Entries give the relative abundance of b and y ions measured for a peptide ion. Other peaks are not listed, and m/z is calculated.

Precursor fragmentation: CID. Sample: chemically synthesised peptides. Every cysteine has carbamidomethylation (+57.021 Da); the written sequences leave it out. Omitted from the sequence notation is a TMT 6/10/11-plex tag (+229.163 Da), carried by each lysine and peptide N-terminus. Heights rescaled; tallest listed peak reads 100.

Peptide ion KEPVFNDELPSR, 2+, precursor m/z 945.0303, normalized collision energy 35
#1 359.204;10 y_3
#2 472.288;43 y_4
#3 587.428;30 b_1
#4 601.330;85 y_5
#5 644.869;26 b_7^2
#6 709.390;22 b_8^2
#7 716.471;71 b_2
#8 765.932;19 b_9^2
#9 813.523;5 b_3
#10 814.458;4 b_10^2
#11 830.400;4 y_7
#12 857.974;7 b_11^2
#13 912.592;15 b_4
#14 977.469;7 y_8
#15 1059.660;8 b_5
#16 1076.537;3 y_9
#17 1173.703;72 b_6
#18 1288.730;100 b_7
#19 1302.632;17 y_11
#20 1417.773;32 b_8
#21 1530.857;21 b_9
#22 1714.942;9 b_11

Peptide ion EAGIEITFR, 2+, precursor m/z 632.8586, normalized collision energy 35
#1 322.187;5 y_2
#2 359.213;40 b_1
#3 423.235;6 y_3
#4 430.250;17 b_2
#5 487.271;16 b_3
#6 536.319;81 y_4
#7 600.355;42 b_4
#8 665.362;8 y_5
#9 729.398;100 b_5
#10 778.446;6 y_6
#11 835.467;25 y_7
#12 842.482;40 b_6
#13 906.504;45 y_8
#14 943.530;27 b_7
#15 1090.598;10 b_8

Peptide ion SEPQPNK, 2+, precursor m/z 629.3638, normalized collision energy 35
#1 317.202;11 b_1
#2 376.276;10 y_1
#3 406.745;1 y_5^2
#4 446.245;82 b_2
#5 471.266;1 y_6^2
#6 490.319;2 y_2
#7 543.298;3 b_3
#8 587.371;65 y_3
#9 671.356;34 b_4
#10 715.430;2 y_4
#11 812.483;100 y_5
#12 882.452;8 b_6
#13 941.525;7 y_6

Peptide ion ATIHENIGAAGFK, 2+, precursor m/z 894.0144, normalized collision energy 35
#1 301.207;11 b_1
#2 376.276;24 y_1
#3 402.255;32 b_2
#4 448.245;2 b_6^2
#5 504.787;1 b_7^2
#6 515.339;42 b_3
#7 523.344;14 y_2
#8 533.298;4 b_8^2
#9 568.817;2 b_9^2
#10 580.366;49 y_3
#11 604.335;2 b_10^2
#12 632.846;3 b_11^2
#13 636.849;9 y_10^2
#14 651.403;39 y_4
#15 652.398;45 b_4
#16 693.391;2 y_11^2
#17 706.380;2 b_12^2
#18 722.440;21 y_5
#19 743.914;8 y_12^2
#20 779.461;100 y_6
#21 781.441;45 b_5
#22 895.484;10 b_6
#23 1006.588;57 y_8
#24 1008.568;52 b_7
#25 1065.589;17 b_8
#26 1135.631;46 y_9
#27 1136.626;43 b_9
#28 1207.663;26 b_10
#29 1264.685;8 b_11
#30 1272.690;68 y_10
#31 1385.774;13 y_11
#32 1411.753;13 b_12
#33 1486.822;10 y_12

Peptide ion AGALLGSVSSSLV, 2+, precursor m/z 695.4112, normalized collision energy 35
#1 492.266;40 y_5
#2 542.350;40 b_4
#3 655.434;60 b_5
#4 735.388;40 y_8
#5 799.488;20 b_7
#6 848.472;20 y_9
#7 898.556;100 b_8
#8 985.588;20 b_9
#9 1159.652;40 b_11

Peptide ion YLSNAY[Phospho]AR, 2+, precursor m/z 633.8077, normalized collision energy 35
#1 246.156;3 y_2
#2 381.153;1 y_6^2
#3 393.234;85 b_1
#4 489.186;13 y_3
#5 506.318;88 b_2
#6 560.223;23 y_4
#7 674.266;29 y_5
#8 707.393;35 b_4
#9 761.298;100 y_6
#10 778.430;61 b_5
#11 874.382;94 y_7
#12 1021.459;37 b_6
#13 1092.496;65 b_7

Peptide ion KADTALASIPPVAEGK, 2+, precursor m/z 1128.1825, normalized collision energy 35
#1 376.276;1 y_1
#2 433.297;6 y_2
#3 562.340;3 y_3
#4 587.428;4 b_1
#5 633.377;4 y_4
#6 658.465;2 b_2
#7 773.492;19 b_3
#8 829.498;4 y_6
#9 874.540;3 b_4
#10 926.551;100 y_7
#11 945.577;8 b_5
#12 1039.635;4 y_8
#13 1058.661;12 b_6
#14 1129.698;3 b_7
#15 1197.704;7 y_10
#16 1216.730;17 b_8
#17 1310.788;8 y_11
#18 1329.814;33 b_9
#19 1381.825;2 y_12
#20 1426.867;1 b_10
#21 1482.873;14 y_13
#22 1597.900;2 y_14
#23 1622.988;2 b_12
#24 1668.937;2 y_15
#25 1694.025;2 b_13
#26 1823.068;3 b_14

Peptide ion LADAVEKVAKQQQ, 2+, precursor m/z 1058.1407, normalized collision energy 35
#1 343.254;4 b_1
#2 414.291;4 b_2
#3 529.318;36 b_3
#4 593.366;4 b_7^2
#5 600.355;11 b_4
#6 642.900;2 b_8^2
#7 644.411;10 y_7^2
#8 678.419;3 b_9^2
#9 699.424;11 b_5
#10 708.932;5 y_8^2
#11 758.467;4 y_9^2
#12 760.451;17 y_4
#13 793.985;57 y_10^2
#14 828.466;18 b_6
#15 831.489;23 y_5
#16 851.499;6 y_11^2
#17 857.048;43 b_10^2
#18 887.017;10 y_12^2
#19 921.077;59 b_11^2
#20 930.557;17 y_6
#21 985.106;100 b_12^2
#22 1185.724;17 b_7
#23 1284.793;19 b_8
#24 1287.815;14 y_7
#25 1355.830;14 b_9
#26 1416.858;10 y_8
#27 1515.926;4 y_9
#28 1586.963;21 y_10
#29 1701.990;4 y_11
#30 1713.088;2 b_10
#31 1773.027;3 y_12

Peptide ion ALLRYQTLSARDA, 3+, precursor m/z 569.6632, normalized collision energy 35
#1 301.207;25 b_1
#2 342.242;38 b_4^2
#3 414.291;38 b_2
#4 432.220;25 y_4
#5 487.803;38 b_6^2
#6 512.757;25 y_9^2
#7 519.252;88 y_5
#8 527.375;50 b_3
#9 538.327;38 b_7^2
#10 594.869;25 b_8^2
#11 632.336;50 y_6
#12 638.385;100 b_9^2
#13 647.349;12 y_11^2
#14 673.903;88 b_10^2
#15 683.477;25 b_4
#16 703.891;38 y_12^2
#17 733.384;63 y_7
#18 861.442;12 y_8
#19 1024.506;25 y_9

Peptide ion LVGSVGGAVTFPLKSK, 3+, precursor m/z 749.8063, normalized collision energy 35
#1 343.254;24 b_1
#2 376.276;8 y_1
#3 410.786;8 y_3^2
#4 442.323;20 b_2
#5 463.308;20 y_2
#6 467.328;2 y_4^2
#7 499.344;11 b_3
#8 515.855;67 y_5^2
#9 586.376;22 b_4
#10 589.389;42 y_6^2
#11 639.913;27 y_7^2
#12 685.445;23 b_5
#13 689.447;18 y_8^2
#14 724.966;4 y_9^2
#15 742.466;4 b_6
#16 753.476;3 y_10^2
#17 781.987;29 y_11^2
#18 799.488;22 b_7
#19 820.566;15 y_3
#20 831.521;14 y_12^2
#21 870.525;42 b_8
#22 875.037;15 y_13^2
#23 893.056;15 b_14^2
#24 903.548;62 y_14^2
#25 933.650;10 y_4
#26 936.572;13 b_15^2
#27 953.082;65 y_15^2
#28 969.593;23 b_9
#29 1030.703;100 y_5
#30 1070.641;18 b_10
#31 1177.771;17 y_6
#32 1217.709;6 b_11
#33 1278.819;18 y_7
#34 1377.887;4 y_8
#35 1427.846;2 b_13
#36 1505.946;1 y_10
#37 1562.967;2 y_11

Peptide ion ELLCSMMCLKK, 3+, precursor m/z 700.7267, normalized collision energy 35
#1 359.213;35 b_1
#2 367.270;6 y_2^2
#3 376.276;37 y_1
#4 423.812;10 y_3^2
#5 472.297;35 b_2
#6 503.828;21 y_4^2
#7 569.348;21 y_5^2
#8 585.381;29 b_3
#9 634.868;17 y_6^2
#10 678.384;42 y_7^2
#11 733.534;19 y_2
#12 745.412;15 b_4
#13 758.400;63 y_8^2
#14 814.942;36 y_9^2
#15 832.444;15 b_5
#16 846.618;10 y_3
#17 862.952;28 b_10^2
#18 871.484;100 y_10^2
#19 963.484;49 b_6
#20 1006.648;14 y_4
#21 1094.525;12 b_7
#22 1137.689;8 y_5
#23 1254.555;6 b_8
#24 1268.729;2 y_6
#25 1355.761;3 y_7
#26 1367.639;4 b_9
#27 1515.792;2 y_8

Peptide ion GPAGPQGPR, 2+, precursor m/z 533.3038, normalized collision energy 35
#1 175.119;14 y_1
#2 229.130;2 y_4^2
#3 272.172;7 y_2
#4 277.656;1 y_5^2
#5 287.192;38 b_1
#6 306.167;1 y_6^2
#7 329.193;14 y_3
#8 341.685;1 y_7^2
#9 384.244;5 b_2
#10 390.212;5 y_8^2
#11 455.282;47 b_3
#12 457.252;6 y_4
#13 512.303;100 b_4
#14 554.305;15 y_5
#15 609.356;4 b_5
#16 611.326;24 y_6
#17 682.363;8 y_7
#18 737.414;82 b_6
#19 779.416;70 y_8
#20 794.436;60 b_7
#21 891.489;18 b_8

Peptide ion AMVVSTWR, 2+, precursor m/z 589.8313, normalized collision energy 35
#1 175.119;22 y_1
#2 301.207;61 b_1
#3 361.198;18 y_2
#4 432.248;60 b_2
#5 462.246;10 y_3
#6 531.316;91 b_3
#7 549.278;33 y_4
#8 630.385;100 b_4
#9 648.346;53 y_5
#10 717.417;63 b_5
#11 747.415;51 y_6
#12 818.464;88 b_6
#13 878.455;97 y_7
#14 1004.544;24 b_7

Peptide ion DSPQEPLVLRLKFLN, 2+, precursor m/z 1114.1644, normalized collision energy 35
#1 345.197;8 b_1
#2 432.229;2 b_2
#3 657.341;4 b_4
#4 682.890;4 b_10^2
#5 721.476;8 y_10^2
#6 786.383;21 b_5
#7 850.027;2 y_12^2
#8 863.555;4 y_5
#9 883.436;2 b_6
#10 898.553;8 y_13^2
#11 918.061;8 b_12^2
#12 942.069;100 y_14^2
#13 991.596;30 b_13^2
#14 996.520;6 b_7
#15 1019.656;8 y_6
#16 1048.138;40 b_14^2
#17 1095.588;8 b_8
#18 1132.740;4 y_7
#19 1208.672;4 b_9
#20 1231.809;2 y_8
#21 1344.893;2 y_9
#22 1364.774;4 b_10
#23 1441.946;17 y_10
#24 1883.132;4 y_14